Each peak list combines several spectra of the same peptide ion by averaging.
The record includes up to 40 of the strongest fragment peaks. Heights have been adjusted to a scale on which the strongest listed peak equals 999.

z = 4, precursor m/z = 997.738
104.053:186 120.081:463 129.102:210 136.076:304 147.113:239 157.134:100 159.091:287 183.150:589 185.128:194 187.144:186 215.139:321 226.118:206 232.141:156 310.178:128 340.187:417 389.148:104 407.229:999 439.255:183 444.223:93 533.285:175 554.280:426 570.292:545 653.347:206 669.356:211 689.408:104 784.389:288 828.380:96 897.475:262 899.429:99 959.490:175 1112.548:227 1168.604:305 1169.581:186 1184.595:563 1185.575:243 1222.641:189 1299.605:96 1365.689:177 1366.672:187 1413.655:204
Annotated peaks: {"407.229": "y3", "570.292": "y4", "120.081": "F immonium", "554.280": "PIEVD internal", "340.187": "PIE internal", "1168.604": "y10", "136.076": "Y immonium", "784.389": "y6", "897.475": "y7", "147.113": "y1", "669.356": "y5", "129.102": "y1-18", "653.347": "PIEVDV internal", "1413.655": "y12", "185.128": "b2", "1366.672": "b12", "104.053": "M immonium", "439.255": "PIEV internal", "310.178": "y2", "689.408": "b6", "157.134": "a2", "1299.605": "y11"}
First choice: IAPIFFNTM(+15.99)EDAGALPIEVDVSN(+0.98)LNMGDVIDVYPYK [tentative] / IAPIFFN(+0.98)TM(+15.99)EDAGALPIEVDVSNLNMGDVIDVYPYK [tentative] / IAPIFFNTM(+15.99)EDAGALPIEVDVSNLN(+0.98)MGDVIDVYPYK [speculative]
Positional isomers that this scan does not fully resolve.
Protein: Aconitate hydratase B (acnB, P36683)
Residues: 278-313

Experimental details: Sample from Escherichia coli. Fragmentation by HCD.